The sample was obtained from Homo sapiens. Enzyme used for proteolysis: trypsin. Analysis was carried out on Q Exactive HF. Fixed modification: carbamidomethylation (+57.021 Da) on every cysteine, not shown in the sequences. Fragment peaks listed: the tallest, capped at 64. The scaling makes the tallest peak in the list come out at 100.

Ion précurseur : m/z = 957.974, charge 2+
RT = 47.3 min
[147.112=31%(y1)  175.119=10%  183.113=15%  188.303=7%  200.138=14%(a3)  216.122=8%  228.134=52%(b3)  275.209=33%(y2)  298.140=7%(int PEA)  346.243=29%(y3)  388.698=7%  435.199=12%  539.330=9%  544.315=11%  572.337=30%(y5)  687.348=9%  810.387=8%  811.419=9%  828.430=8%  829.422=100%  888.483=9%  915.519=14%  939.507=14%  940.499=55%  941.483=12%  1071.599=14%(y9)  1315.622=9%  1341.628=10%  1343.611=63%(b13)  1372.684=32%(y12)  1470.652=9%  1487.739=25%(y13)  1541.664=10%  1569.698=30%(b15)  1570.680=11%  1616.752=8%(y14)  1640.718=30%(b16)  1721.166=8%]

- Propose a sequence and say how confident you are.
  GAVAEDGDELRTEPEAKK
Confidence: secure, 99%